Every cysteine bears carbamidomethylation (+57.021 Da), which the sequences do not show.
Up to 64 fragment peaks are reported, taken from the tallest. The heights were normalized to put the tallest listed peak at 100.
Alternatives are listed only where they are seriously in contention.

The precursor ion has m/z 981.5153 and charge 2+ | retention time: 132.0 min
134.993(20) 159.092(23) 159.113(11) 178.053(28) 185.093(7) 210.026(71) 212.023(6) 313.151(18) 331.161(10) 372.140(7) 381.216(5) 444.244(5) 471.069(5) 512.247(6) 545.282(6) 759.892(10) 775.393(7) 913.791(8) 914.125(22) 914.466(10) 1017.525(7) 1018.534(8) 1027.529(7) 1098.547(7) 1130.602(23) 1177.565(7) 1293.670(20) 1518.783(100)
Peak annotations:
- 775.393: y_7
- 1017.525: y_9 +LE
- 1130.602: y_10 +I
- 1293.670: y_11 +Y
- 1518.783: y_13 +PQ
- 759.892: y_13++
- 331.161: b_3 +TTQ
- 444.244: b_4 +L
- 185.093: b_2-H2O
- 313.151: b_3-H2O
- 1018.534: y_9 iso1
Best match: TTQLPQYILESEIEAAR 0.90
Calculated mass: 1961.0106 Da
Error: +2.8 ppm
Cleavages seen: 6 of 16
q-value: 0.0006

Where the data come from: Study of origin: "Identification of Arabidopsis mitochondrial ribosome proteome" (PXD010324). Sample species: Arabidopsis thaliana. The protein sample was treated with trypsin for digestion. Instrument | Q Exactive.